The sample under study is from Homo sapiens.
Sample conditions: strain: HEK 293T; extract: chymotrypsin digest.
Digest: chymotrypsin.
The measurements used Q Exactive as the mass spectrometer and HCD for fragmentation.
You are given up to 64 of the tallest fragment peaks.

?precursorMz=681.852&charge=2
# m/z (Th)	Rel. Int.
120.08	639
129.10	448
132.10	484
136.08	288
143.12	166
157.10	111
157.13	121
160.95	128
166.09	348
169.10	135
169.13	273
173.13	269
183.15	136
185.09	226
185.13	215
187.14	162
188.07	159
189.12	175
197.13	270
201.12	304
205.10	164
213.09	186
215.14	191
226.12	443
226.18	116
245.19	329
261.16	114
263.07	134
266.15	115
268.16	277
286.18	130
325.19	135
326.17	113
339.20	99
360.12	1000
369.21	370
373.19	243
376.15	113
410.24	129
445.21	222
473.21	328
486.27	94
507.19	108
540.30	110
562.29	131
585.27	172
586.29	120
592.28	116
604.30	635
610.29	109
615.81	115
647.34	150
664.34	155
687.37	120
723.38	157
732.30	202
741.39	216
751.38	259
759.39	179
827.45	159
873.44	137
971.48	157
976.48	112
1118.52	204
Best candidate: IATTPQFPDM(ox)IL (99%)
Modified residues: oxidation on M10
Theoretical neutral mass: 1361.6901 Da
Intensity explained: 48%
Backbone bonds with an ion: 8 of 11
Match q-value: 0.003
Source protein: Small ribosomal subunit protein RACK1 (RACK1, P63244)
Neutral mass: 1361.689 Da
Order not fixed by the main ion series: I1-A2, P5-Q6, P8-D9
Assignments: 132.10 -> y1 | 245.19 -> y2 | 604.30 -> y5 | 751.38 -> y6 | 976.48 -> y8 | 185.13 -> b2 | 286.18 -> b3 | 971.48 -> b9 | 1118.52 -> b10 | 540.30 -> y5-CH4SO | 586.29 -> y5-H2O | 687.37 -> y6-CH4SO | 268.16 -> b3-H2O | 369.21 -> b4-H2O | 741.39 -> b7-H2O | 157.13 -> a2 | 360.12 -> internal PDM(ox) | 373.19 -> internal PQF | 376.15 -> internal DM(ox)I | 473.21 -> internal PDM(ox)I | 507.19 -> internal FPDM(ox) | 585.27 -> internal PQFPD | 732.30 -> internal PQFPDM(ox) | 120.08 -> immonium F